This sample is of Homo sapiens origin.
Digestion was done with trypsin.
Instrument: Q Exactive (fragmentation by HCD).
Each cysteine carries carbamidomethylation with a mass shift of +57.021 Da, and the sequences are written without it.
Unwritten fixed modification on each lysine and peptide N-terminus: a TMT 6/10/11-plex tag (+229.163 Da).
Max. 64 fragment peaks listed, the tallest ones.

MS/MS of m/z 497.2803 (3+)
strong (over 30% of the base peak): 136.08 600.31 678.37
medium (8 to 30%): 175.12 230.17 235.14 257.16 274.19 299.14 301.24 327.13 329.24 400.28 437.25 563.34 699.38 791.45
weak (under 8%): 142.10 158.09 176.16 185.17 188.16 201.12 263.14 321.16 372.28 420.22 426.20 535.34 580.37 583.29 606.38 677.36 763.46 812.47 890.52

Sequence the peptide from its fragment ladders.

At charge 3+, a precursor m/z of 497.2803 gives a neutral mass of 1488.819 Da.

y ladder (C-terminus first), start = water + proton (19.018):
y1 175.12: +156.10 = R
y2 274.19: +99.07 = V
y3 437.25: +163.06 = Y
y4 600.31: +163.06 = Y
y5 699.38: +99.07 = V
y6 812.47: +113.09 = L/I
Step from the last y ion to MH+: 677.36 = a gap, left open

b series read N-terminus first; origin at a proton (1.007):
b1 329.24: +328.23 = V with the terminal +229.16
b2 400.28: +71.04 = A
b3 563.34: +163.06 = Y
b4 678.37: +115.03 = D
b5 791.45: +113.08 = L/I
b6 890.52: +99.07 = V

The peptide assignment is VAYDLVYYVR, for which the calculated mass is 1488.818 Da. The masses do not tell L from I, so that choice is not read from the ladders.

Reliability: 99%
Peak annotations: {"175.12": "y1+ +R", "274.19": "y2+ +V", "437.25": "y3+ +Y", "600.31": "y4+ +Y", "699.38": "y5+ +V", "812.47": "y6+ +L", "329.24": "b1+ +V", "400.28": "b2+ +A", "563.34": "b3+ +Y", "678.37": "b4+ +D", "791.45": "b5+ +L", "890.52": "b6+ +V", "158.09": "y1-NH3+", "257.16": "y2-NH3+", "420.22": "y3-NH3+", "583.29": "y4-NH3+", "301.24": "a1+", "372.28": "a2+", "535.34": "a3+", "763.46": "a5+", "235.14": "internal VY-CO", "263.14": "internal VY", "299.14": "internal YY-CO", "327.13": "internal YY", "426.20": "internal VYY", "136.08": "Y immonium", "230.17": "cleaved tag"}